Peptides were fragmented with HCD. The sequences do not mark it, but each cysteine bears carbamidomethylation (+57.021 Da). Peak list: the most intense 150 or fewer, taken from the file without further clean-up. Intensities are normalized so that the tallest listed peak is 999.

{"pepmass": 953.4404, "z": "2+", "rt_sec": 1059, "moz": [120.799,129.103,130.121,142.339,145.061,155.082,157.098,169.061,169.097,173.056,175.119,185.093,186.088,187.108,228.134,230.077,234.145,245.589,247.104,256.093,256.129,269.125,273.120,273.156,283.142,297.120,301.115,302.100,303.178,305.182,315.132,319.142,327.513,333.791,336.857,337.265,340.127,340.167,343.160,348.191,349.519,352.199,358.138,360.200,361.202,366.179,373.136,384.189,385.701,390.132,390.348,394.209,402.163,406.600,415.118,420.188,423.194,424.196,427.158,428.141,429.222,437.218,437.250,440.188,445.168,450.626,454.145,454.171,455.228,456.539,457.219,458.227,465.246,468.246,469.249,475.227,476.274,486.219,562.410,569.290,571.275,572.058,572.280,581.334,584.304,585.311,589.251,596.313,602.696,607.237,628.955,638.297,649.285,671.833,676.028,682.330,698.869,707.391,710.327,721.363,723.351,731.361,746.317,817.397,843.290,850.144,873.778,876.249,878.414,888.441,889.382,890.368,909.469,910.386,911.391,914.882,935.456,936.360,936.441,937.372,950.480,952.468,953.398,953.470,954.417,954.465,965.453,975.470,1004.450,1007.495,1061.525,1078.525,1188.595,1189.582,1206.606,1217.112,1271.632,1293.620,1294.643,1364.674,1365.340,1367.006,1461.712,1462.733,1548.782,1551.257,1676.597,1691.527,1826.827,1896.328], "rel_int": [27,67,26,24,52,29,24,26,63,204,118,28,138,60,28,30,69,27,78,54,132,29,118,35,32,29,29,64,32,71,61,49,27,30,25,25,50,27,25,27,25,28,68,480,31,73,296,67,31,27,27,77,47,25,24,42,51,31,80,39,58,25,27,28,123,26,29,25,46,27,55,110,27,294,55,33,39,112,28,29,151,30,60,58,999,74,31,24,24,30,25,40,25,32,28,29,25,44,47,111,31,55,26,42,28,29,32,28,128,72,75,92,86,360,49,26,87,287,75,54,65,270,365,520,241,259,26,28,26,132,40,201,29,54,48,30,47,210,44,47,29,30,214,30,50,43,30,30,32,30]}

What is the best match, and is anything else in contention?
1. (carb)-EGQSPASQAGTQHPPAQAT, confident, 99%

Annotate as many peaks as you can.
584.304 [y6], 721.363 [y7], 950.480 [y9], 1007.495 [y10], 1078.525 [y11], 1206.606 [y12], 1293.620 [y13], 1364.674 [y14], 1461.712 [y15], 731.361 [y15(2+)], 173.056 [b1], 230.077 [b2], 358.138 [b3], 445.168 [b4], 710.327 [b14(2+)], 1188.595 [y12-18], 1189.582 [y12-17], 340.127 [b3-18], 427.158 [b4-18], 428.141 [b4-17], 145.061 [a1], 256.129 [internal SPA], 273.120 [internal GQS], 343.160 [internal SPAS], 384.189 [internal QSPA], 394.209 [internal PPAQ], 424.196 [internal GTQH], 455.228 [internal PASQA], 465.246 [internal PPAQA], 585.311 [y6 13C]

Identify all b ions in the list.
b1, b2, b3, b4 and b14.